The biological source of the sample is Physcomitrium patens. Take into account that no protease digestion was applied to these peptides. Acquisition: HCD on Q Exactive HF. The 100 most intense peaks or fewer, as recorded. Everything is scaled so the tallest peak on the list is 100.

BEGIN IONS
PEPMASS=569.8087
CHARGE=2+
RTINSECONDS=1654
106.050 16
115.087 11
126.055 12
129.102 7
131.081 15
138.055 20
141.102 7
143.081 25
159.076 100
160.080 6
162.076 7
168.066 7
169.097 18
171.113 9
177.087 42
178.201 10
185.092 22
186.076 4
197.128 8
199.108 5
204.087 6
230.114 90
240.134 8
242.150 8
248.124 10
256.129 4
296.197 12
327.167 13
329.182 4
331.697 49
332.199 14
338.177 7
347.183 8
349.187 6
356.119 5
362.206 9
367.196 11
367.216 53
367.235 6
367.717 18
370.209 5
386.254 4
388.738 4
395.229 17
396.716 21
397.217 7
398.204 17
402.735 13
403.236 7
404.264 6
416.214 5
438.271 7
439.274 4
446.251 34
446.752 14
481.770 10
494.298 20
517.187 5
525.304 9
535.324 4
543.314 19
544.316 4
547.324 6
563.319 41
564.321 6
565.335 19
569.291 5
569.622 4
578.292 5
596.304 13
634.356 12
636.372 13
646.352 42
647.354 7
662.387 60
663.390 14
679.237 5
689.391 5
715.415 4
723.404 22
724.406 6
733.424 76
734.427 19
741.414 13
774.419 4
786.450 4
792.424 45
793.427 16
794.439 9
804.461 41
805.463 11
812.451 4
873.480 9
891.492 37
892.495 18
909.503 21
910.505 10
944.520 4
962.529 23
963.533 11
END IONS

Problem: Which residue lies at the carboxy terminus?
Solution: Serine (S)

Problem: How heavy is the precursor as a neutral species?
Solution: The neutral mass is 1137.603 Da, from (m/z − 1.00728) × 2.

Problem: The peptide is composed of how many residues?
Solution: Peptide length = 13 residues.

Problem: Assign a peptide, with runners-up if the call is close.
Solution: SAAPAPTPVVAAS
Certainty: 99%

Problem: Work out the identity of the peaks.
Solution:
106.050 → y1+
131.081 → a2+
159.076 → b2+
160.080 → b2+ isotope
177.087 → y2+
230.114 → b3+
240.134 → internal AAP
242.150 → internal VAA
248.124 → y3+
296.197 → internal PVV
327.167 → b4+
329.182 → y4-H2O+
367.196 → internal PAPT
367.235 → internal PVVA
370.209 → a5+
395.229 → internal PTPV
398.204 → b5+
438.271 → internal PVVAA
439.274 → internal PVVAA isotope
494.298 → internal PTPVV
525.304 → y6-H2O+
543.314 → y6+
544.316 → y6+ isotope
563.319 → internal PAPTPV
564.321 → internal PAPTPV isotope
565.335 → internal PTPVVA
578.292 → b7-H2O+
596.304 → b7+
723.404 → y8-H2O+
724.406 → y8-H2O+ isotope
741.414 → y8+
774.419 → b9-H2O+
792.424 → b9+
793.427 → b9+ isotope
812.451 → y9+
873.480 → b10-H2O+
891.492 → b10+
892.495 → b10+ isotope
909.503 → y10+
910.505 → y10+ isotope
944.520 → b11-H2O+
962.529 → b11+
963.533 → b11+ isotope

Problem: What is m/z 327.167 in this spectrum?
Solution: At m/z 327.167: b4+, corresponding to the first 4 residues (SAAP), charge 1+.

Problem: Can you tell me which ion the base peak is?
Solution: The peak at m/z 159.076 belongs to b2+, i.e. the first 2 residues (SA), charge 1+.

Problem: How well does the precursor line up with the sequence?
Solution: A theoretical m/z of 569.8088 puts the error at -0.1 ppm.